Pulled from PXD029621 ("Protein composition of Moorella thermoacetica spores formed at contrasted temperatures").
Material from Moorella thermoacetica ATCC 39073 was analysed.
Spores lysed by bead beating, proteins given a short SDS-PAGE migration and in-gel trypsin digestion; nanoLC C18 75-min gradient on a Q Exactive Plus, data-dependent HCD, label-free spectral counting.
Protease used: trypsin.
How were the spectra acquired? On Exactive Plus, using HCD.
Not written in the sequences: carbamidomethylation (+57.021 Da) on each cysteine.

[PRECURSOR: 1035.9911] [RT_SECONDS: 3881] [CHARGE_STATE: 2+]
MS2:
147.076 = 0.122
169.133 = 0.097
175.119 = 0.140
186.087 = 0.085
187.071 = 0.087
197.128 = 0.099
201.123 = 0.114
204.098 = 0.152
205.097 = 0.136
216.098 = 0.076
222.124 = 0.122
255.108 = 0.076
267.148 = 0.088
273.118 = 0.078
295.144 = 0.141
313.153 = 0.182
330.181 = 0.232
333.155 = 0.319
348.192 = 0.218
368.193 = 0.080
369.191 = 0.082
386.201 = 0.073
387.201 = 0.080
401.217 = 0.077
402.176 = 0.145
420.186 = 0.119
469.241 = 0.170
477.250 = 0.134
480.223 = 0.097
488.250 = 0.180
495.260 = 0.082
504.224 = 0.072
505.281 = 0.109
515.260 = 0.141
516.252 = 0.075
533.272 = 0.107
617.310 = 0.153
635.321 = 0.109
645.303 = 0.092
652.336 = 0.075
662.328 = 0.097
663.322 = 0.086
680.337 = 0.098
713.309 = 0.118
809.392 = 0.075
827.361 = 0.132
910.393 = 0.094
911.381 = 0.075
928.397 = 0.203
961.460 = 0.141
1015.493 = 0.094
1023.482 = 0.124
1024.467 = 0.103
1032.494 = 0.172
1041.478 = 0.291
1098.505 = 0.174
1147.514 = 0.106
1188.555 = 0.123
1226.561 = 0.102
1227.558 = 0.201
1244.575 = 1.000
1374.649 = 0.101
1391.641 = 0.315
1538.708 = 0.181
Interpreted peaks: [(147.08, "y1 +Q"), (204.10, "y2 +G"), (961.46, "y9"), (1032.49, "y10 +A"), (1147.51, "y11 +D"), (1244.58, "y12 +P"), (1391.64, "y13 +F"), (1538.71, "y14 +F"), (205.10, "b2 +FG"), (333.16, "b3 +Q"), (420.19, "b4 +S"), (533.27, "b5 +L"), (680.34, "b6 +F"), (186.09, "y2-H2O"), (187.07, "y2-NH3"), (1226.56, "y12-H2O"), (1227.56, "y12-NH3"), (402.18, "b4-H2O"), (515.26, "b5-H2O"), (662.33, "b6-H2O"), (809.39, "b7-H2O"), (201.12, "int SL"), (216.10, "int QS"), (255.11, "int GQS-H2O"), (267.15, "int FF-CO"), (273.12, "int GQS"), (295.14, "int FF"), (330.18, "int SLF-H2O"), (348.19, "int SLF"), (386.20, "int GQSL"), (469.24, "int PDAGK"), (495.26, "int SLFF"), (505.28, "int LFFP")]
What it could be:
1) FGQSLFFPDAGKDENTLGQ	0.99
Formula: C93H135N23O31; Calculated mass: 2069.9694 Da; Precursor mass error: -0.9 ppm; Matched intensity: 59%; Bond coverage: 11 of 18; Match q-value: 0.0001